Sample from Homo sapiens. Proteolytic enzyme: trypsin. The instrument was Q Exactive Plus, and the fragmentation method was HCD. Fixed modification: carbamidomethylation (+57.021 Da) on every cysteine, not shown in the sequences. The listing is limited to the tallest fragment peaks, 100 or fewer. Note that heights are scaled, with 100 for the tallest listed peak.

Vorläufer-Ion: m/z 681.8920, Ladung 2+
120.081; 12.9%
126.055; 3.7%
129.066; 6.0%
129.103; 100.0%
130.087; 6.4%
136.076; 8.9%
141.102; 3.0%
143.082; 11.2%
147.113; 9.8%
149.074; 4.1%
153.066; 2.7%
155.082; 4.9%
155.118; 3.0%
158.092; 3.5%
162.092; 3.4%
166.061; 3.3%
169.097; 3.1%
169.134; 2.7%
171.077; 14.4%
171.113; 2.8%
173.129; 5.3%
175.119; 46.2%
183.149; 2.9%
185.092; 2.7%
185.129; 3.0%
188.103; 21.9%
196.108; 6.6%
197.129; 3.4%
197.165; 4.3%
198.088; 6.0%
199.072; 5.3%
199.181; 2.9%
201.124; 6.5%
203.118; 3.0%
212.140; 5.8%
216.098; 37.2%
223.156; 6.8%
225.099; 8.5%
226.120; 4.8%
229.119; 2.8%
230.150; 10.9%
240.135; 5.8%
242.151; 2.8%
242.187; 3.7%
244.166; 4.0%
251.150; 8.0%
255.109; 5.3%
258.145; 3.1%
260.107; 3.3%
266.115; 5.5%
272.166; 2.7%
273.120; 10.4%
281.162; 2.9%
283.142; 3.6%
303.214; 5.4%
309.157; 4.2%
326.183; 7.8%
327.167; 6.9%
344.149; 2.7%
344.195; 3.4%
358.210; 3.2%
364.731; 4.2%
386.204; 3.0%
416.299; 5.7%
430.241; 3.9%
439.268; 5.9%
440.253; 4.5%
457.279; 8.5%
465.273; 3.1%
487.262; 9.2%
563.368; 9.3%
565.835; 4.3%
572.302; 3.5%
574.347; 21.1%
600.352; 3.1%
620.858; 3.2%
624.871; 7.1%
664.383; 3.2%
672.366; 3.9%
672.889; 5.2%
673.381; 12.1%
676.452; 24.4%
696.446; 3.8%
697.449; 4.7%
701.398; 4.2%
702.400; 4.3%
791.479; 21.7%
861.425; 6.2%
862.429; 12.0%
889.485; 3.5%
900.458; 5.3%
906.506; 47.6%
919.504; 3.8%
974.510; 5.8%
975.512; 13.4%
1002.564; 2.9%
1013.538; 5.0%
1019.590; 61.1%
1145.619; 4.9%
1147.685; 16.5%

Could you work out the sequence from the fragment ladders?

A precursor at m/z 681.8920 with charge 2+ means a neutral mass of 1361.769 Da.

In the y series, reading runs from the C-terminus and begins at water plus a proton (19.018):
y1 175.119: +156.101 = R
y2 303.214: +128.095 = K
y3 416.299: +113.085 = L/I
y4 563.368: +147.069 = F
y5 676.452: +113.084 = L/I
y6 791.479: +115.027 = D
y7 906.506: +115.027 = D
y8 1019.590: +113.084 = L/I
y9 1147.685: +128.095 = K
Final y -> MH+: 215.09 = a gap that may be N + T, or Q + S (this step gives no order)

b-ion series, N-terminus onward, starting at 1.007 (a proton):
b2 216.098: +215.091 = a gap that may be N + T, or Q + S (this step gives no order)
b3 344.195: +128.097 = K
b4 457.279: +113.084 = L/I
b5 572.302: +115.023 = D

Sequence with mass gaps: (215.091 Da)KLDDLFLKR. L is written for L/I.

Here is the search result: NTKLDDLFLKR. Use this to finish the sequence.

- NT: calculated 215.091, observed 215.091
Calculated mass 1361.767 Da; observed 1361.769 Da.

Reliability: very strong
Peaks accounted for:
Imm-F: 120.081
y1-NH3+: 158.092
y1+: 175.119
a2+: 188.103
b2-H2O+: 198.088
b2-NH3+: 199.072
int LD-CO: 201.124
int TK-H2O: 212.140
b2+: 216.098
int LD: 229.119
int TK: 230.150
int KL: 242.187
y2+: 303.214
b3-H2O+: 326.183
b3-NH3+: 327.167
b3+: 344.195
y3+: 416.299
b4-H2O+: 439.268
b4-NH3+: 440.253
b4+: 457.279
y4+: 563.368
y9-NH3++: 565.835
b5+: 572.302
y9++: 574.347
y10++: 624.871
p-H2O++: 672.889
p-NH3++: 673.381
y5+: 676.452
y6+: 791.479
y7-NH3+: 889.485
y7+: 906.506
y8-NH3+: 1002.564
y8+: 1019.590
y9+: 1147.685
Apparently also in the isolation window: NTGIICTIGPASR (2+), giving b3+ 273.120, b4+ 386.204, y4+ 430.241, y5+ 487.262, y6+ 600.352, y7+ 701.398, y8+ 861.425, y9+ 974.510